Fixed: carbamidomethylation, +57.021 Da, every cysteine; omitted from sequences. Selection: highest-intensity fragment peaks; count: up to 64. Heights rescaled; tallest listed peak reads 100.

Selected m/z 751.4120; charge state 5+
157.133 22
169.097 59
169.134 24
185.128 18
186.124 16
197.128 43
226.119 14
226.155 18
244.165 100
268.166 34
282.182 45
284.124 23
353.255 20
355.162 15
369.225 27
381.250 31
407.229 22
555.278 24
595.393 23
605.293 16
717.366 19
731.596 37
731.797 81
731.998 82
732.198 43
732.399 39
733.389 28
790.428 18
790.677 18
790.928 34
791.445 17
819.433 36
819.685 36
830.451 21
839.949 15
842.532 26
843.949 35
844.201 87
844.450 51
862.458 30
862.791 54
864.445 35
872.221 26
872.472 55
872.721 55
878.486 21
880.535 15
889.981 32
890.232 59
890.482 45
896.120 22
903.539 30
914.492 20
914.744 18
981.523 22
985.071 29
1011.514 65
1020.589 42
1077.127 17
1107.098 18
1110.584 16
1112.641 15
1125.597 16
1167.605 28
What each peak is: 169.134 a2; 197.128 b2; 226.155 y2-H2O; 244.165 y2; 268.166 b3; 282.182 int(PAI); 353.255 a4; 381.250 b4; 407.229 y3; 731.596 y33 5+; 731.797 y33 5+ iso1; 731.998 y33 5+ iso2; 732.198 y33 5+ iso3; 862.458 y23 3+; 862.791 y23 3+ iso1; 864.445 y7; 1011.514 y8; 1107.098 y19 2+; 1110.584 y9; 1167.605 y10
Potential peptides:
1. VPAIVDGKFQLGESVSIVRYLADKGVFSEQLYPK - high, 90%
Modified residues: none; Chemical formula: C174H274N42O50; Calculated mass: 3752.0189 Da; Error: +1.3 ppm; Intensity explained: 39%; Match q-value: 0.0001; From protein: Glutathione S transferase T1 (GstT1, Q7K0B6); Location: 56-89; Residues the ladder does not order: V5-L11, G12-V15, S16-K24, S28-L31, P33-K34

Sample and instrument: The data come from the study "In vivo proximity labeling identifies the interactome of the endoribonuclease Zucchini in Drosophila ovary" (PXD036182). Sample species: Drosophila melanogaster. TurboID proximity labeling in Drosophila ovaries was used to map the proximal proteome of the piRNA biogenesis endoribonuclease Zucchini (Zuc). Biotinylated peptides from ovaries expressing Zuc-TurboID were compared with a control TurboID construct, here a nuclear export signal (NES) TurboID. Recorded for this sample: material: ovary; genotype: transgenic Zucchini-TurboID; treatment: bait: Zucchini-TurboID; extract: streptavidin-enriched biotinylated peptides. Proteins were digested with trypsin. Acquired on Orbitrap Eclipse with HCD.